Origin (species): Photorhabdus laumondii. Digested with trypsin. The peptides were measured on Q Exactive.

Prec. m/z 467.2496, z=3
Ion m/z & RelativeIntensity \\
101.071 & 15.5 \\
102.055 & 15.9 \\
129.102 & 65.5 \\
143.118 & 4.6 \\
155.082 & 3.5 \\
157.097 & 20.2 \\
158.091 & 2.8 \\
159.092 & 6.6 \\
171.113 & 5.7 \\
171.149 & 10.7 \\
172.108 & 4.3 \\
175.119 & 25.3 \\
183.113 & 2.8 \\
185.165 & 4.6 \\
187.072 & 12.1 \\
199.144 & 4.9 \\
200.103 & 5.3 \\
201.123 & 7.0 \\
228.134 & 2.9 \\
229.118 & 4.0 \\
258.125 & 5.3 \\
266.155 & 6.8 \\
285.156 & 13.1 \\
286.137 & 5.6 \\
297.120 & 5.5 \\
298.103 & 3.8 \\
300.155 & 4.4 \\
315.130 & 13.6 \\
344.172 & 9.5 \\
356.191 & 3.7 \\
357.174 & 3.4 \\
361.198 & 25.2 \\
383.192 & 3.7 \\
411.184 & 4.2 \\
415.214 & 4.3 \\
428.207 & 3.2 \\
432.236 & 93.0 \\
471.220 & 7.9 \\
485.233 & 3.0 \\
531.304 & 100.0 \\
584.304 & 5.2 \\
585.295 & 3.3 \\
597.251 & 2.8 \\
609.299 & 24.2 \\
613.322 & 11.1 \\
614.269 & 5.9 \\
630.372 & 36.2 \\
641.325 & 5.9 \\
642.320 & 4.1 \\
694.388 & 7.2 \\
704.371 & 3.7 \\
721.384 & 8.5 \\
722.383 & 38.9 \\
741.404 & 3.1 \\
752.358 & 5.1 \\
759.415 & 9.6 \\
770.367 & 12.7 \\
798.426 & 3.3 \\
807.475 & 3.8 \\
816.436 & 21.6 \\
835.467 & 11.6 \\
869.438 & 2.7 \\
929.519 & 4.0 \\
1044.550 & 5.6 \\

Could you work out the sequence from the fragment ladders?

With m/z 467.2496 and charge 3+, the precursor has a neutral mass of 1398.727 Da.

y-ion ladder, read starting at the C-terminus, from H2O plus a proton (19.018):
y1 175.119: +156.101 = R
y2 361.198: +186.079 = W
y3 432.236: +71.038 = A
y4 531.304: +99.068 = V
y5 630.372: +99.068 = V
y6 759.415: +129.043 = E
y7 816.436: +57.021 = G
y8 929.519: +113.083 = L/I
y9 1044.550: +115.031 = D
Gap between the last y ion and the whole peptide (MH+): 355.18 = a stretch of undetermined residues

The b ladder begins at 1.007 (a proton) and is read from the N-terminus:
b? 157.097: +156.090 = possibly R, or G + V (order not shown)
b? 285.156: +128.059 = Q
b? 356.191: +71.035 = A
b? 471.220: +115.029 = D
b? 584.304: +113.084 = L/I
b? 641.325: +57.021 = G
b? 770.367: +129.042 = E
b? 869.438: +99.071 = V

These singly charged ions give only part of the sequence: (156.090 Da)QADLGEVVAWR. Each L may be isoleucine.

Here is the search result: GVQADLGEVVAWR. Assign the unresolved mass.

The gap of 156.090 is GV, calculated 156.090.
Total: 1398.726 Da calculated, 1398.727 Da from the precursor.

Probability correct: 0.99
Annotated peaks: 101.071 -> imm(Q), 102.055 -> imm(E), 129.102 -> a2, 143.118 -> internal LG-CO, 157.097 -> b2, 158.091 -> y1-NH3, 159.092 -> imm(W), 171.113 -> internal LG, 171.149 -> internal VV-CO, 172.108 -> internal QA-CO, 175.119 -> y1, 187.072 -> internal AD, 199.144 -> internal VV, 200.103 -> internal QA, 201.123 -> internal DL-CO, 228.134 -> internal VQ, 229.118 -> internal DL, 258.125 -> internal AW, 266.155 -> y4++, 285.156 -> b3, 286.137 -> internal DLG, 300.155 -> internal ADL, 315.130 -> internal QAD, 344.172 -> y2-NH3, 356.191 -> b4, 357.174 -> internal ADLG, 361.198 -> y2, 415.214 -> y11+++, 428.207 -> internal QADL, 432.236 -> y3, 471.220 -> b5, 531.304 -> y4, 584.304 -> b6, 613.322 -> a7, 630.372 -> y5, 641.325 -> b7, 642.320 -> b7 isotope, 741.404 -> y6-H2O, 752.358 -> b8-H2O, 759.415 -> y6, 770.367 -> b8, 798.426 -> y7-H2O, 816.436 -> y7, 869.438 -> b9, 929.519 -> y8, 1044.550 -> y9